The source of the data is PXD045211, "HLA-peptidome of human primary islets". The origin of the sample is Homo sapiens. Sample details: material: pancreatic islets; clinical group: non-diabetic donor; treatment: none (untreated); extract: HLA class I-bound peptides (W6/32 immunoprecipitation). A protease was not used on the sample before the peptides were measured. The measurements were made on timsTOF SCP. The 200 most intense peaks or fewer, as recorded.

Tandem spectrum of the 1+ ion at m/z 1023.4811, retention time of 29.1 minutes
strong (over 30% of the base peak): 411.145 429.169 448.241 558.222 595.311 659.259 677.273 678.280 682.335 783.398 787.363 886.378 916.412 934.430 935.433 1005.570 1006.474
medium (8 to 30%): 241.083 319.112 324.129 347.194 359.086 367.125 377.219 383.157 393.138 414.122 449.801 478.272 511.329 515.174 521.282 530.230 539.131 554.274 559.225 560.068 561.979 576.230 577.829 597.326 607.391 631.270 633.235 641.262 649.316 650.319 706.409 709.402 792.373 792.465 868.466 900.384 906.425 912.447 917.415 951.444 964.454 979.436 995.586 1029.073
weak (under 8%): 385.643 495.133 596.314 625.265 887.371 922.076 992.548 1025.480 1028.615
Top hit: (pyro)-QETSFTKEA, probability 99%
Modifications: cyclisation to pyroglutamate on the N-terminus | Molecular formula: C44H66N10O18 | Mass error: +17.8 ppm | Bonds covered: 7 of 8 | Neutral mass: 1022.474 Da
Interpreted peaks:
mz,ion
347.194,y3 +KEA
448.241,y4 +T
595.311,y5 +F
682.335,y6 +S
783.398,y7 +T
912.447,y8 +E
241.083,b2 +(pyro)-QE
429.169,b4 +TS
576.230,b5 +F
677.273,b6 +T
934.430,b8 +KE
411.145,b4-H2O
558.222,b5-H2O
659.259,b6-H2O
787.363,b7-H2O
916.412,b8-H2O
906.425,a8
1006.474,prec-NH3
377.219,internal-FTK
559.225,b5-H2O M+1
596.314,y5 M+1
917.415,b8-H2O M+1
935.433,b8 M+1